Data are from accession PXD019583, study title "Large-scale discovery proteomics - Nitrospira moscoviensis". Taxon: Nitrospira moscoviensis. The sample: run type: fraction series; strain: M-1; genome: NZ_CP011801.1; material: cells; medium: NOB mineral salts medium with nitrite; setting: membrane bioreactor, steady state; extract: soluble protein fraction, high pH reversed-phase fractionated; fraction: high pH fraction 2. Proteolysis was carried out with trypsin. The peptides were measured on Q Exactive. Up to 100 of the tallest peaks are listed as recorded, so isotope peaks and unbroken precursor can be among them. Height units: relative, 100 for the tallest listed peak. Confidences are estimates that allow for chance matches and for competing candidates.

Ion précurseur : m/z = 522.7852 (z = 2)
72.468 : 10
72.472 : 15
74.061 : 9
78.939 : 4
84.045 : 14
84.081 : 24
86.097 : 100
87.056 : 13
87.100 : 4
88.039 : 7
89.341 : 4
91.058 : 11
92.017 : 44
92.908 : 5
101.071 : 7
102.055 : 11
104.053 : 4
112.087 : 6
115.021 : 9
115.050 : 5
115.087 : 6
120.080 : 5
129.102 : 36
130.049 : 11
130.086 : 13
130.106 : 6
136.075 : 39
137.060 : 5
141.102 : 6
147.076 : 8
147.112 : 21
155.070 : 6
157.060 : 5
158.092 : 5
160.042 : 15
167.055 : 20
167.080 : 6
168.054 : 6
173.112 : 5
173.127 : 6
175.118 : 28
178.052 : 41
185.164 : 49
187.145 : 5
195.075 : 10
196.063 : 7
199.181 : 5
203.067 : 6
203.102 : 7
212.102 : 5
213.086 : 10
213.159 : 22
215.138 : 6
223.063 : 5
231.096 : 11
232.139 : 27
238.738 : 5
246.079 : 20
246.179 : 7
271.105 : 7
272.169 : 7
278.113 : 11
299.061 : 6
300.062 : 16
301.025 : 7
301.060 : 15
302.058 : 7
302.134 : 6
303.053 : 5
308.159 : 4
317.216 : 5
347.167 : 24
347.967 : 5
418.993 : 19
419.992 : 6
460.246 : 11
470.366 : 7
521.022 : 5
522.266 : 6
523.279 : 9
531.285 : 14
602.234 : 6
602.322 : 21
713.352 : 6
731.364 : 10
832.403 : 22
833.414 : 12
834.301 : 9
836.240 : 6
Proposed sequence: VLTEAAIN(deam)GR
Estimated probability: 0.99
Modified residues: deamidation on N8; Chemical formula: C44H77N13O16; Error: -5.0 ppm; Intensity explained: 35%; Bond coverage: 8 of 9; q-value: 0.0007; Taxon: Nitrospira moscoviensis; Measured neutral mass: 1043.556 Da
Interpreted peaks: 175.118 y1 +R, 232.139 y2 +G, 347.167 y3 +N(deam), 460.246 y4 +I, 531.285 y5 +A, 602.322 y6 +A, 731.364 y7 +E, 832.403 y8 +T, 213.159 b2 +VL, 158.092 y1-NH3, 713.352 y7-H2O, 185.164 a2, 302.134 int TEA, 74.061 Imm-T, 84.045 Imm-E-H2O, 86.097 Imm-L/I, 102.055 Imm-E, 112.087 Imm-R-NH3, 87.100 Imm-L/I M+1